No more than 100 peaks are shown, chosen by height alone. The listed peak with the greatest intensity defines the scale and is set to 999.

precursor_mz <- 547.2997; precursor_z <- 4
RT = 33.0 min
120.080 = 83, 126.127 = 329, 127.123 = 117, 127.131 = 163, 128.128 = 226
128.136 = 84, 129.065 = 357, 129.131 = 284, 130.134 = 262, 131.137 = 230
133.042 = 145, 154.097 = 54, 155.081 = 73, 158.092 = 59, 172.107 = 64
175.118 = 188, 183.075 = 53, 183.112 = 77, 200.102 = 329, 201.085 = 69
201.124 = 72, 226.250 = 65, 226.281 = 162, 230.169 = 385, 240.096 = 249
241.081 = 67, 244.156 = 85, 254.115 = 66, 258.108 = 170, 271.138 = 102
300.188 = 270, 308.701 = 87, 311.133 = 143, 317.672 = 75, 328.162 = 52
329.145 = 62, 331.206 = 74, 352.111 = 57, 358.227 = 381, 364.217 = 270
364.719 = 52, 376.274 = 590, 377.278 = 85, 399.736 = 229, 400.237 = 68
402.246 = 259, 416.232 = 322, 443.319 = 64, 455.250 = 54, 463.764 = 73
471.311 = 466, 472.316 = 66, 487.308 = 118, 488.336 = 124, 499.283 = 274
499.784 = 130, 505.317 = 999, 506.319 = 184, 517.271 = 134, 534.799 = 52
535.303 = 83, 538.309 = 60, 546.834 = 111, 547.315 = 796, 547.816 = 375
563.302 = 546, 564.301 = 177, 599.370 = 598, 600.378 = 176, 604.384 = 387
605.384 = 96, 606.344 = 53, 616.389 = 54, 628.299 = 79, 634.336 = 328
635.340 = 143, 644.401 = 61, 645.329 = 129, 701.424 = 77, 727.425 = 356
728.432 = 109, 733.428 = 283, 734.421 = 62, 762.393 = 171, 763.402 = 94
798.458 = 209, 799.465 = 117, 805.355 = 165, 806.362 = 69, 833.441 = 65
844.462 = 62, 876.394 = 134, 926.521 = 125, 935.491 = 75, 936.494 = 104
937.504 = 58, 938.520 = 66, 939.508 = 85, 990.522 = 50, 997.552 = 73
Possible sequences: {"(+229.16)-QLQQAQAAGAEQEVEK(+229.16)": "confident"}
Formula: C87[13C]8H158N24[15N]2O32
Theoretical neutral mass: 2185.1745 Da
Precursor mass error: -2.2 ppm
Share of listed intensity explained: 51%
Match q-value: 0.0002
Protein match: Flap endonuclease 1 (FEN1, P39748)
Protein positions: 110-125
Organism: Homo sapiens
Measured neutral mass: 2185.170 Da
Residues whose order the peaks leave open: A8-A10, E11-Q12
Fragment ions:
y1: 376.274
y2: 505.317
y3: 604.384
y4: 733.428
y6: 990.522
b1: 358.227
b2: 471.311
b3: 599.370
b4: 727.425
b5: 798.458
b6: 926.521
b7: 997.552
y2-H2O: 487.308
y2-H2O^2: 244.156
y5-NH3: 844.462
a2: 443.319
internal AAG: 200.102
internal GAE-H2O: 240.096
internal GAE: 258.108
internal AQA: 271.138
internal AEQ-H2O: 311.133
internal QQA: 328.162
internal AEQ: 329.145
cleaved tag: 230.169
reporter ion: 126.127
reporter ion: 127.123
reporter ion: 127.131
reporter ion: 128.128
reporter ion: 128.136
reporter ion: 129.131
reporter ion: 130.134
reporter ion: 131.137
y1 13C: 377.278
b2 13C: 472.316
y2 13C: 506.319
b3 13C: 600.378
y3 13C: 605.384
b4 13C: 728.432
b5 13C: 799.465

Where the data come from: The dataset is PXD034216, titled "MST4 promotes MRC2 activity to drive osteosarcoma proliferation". Organism(s): Homo sapiens. Experimental condition: strain: SaOS-2; material: osteosarcoma cells; tmt mix: MST4 overexpression and empty vector control, three replicates each. Proteolytic enzyme: trypsin. Mass spectrometer Orbitrap Fusion, fragmentation HCD.